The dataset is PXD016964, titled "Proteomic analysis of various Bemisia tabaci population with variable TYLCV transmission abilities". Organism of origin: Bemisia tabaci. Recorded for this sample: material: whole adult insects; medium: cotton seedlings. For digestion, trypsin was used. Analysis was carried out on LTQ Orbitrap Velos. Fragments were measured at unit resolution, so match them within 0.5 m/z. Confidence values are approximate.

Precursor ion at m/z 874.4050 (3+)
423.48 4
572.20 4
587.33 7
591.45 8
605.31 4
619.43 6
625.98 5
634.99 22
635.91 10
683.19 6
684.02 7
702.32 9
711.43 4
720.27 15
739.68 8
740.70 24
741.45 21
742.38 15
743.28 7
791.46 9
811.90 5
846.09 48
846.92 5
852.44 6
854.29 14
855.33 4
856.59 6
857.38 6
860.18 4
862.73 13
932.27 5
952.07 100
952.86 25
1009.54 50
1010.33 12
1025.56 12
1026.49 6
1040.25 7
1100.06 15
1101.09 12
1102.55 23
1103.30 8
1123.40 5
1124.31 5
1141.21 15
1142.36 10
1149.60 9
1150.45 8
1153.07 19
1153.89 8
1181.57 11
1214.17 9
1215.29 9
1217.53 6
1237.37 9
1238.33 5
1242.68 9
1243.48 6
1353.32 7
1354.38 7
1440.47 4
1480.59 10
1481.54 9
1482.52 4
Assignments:
1181.57,y11
591.45,y11²⁺
634.99,y12²⁺
1480.59,y14
740.70,y14²⁺
791.46,y15²⁺
1025.56,y19²⁺
1100.06,y20²⁺
1149.60,y21²⁺
1214.17,y22²⁺
1242.68,y23²⁺
572.20,b5
854.29,b8
1040.25,b9
1353.32,b12
1440.47,b13
852.44,y8-H2O
1123.40,b10-H2O
1124.31,b10-NH3
1141.21,b10 or y21-NH3²⁺
855.33,b8+i
1354.38,b12+i
1481.54,y14+i
Suggested sequence: HGEVC[+45.9877]PANWTPDSPTIKPNPEASK (firm)
Modifications: methylthio (MMTS) blocking on C5; Calculated monoisotopic mass: 2620.2050 Da; Precursor mass error: -4.5 ppm; Cleavages seen: 10 of 23; Source protein: thioredoxin-dependent peroxiredoxin (BEMITA_LOCUS7083, A0A9P0ADA1); Residues: 211-234; Protein's organism: Bemisia tabaci; Precursor neutral mass: 2620.193 Da; Stretches of unproven order: P6-N8, P11-D12, P14-K24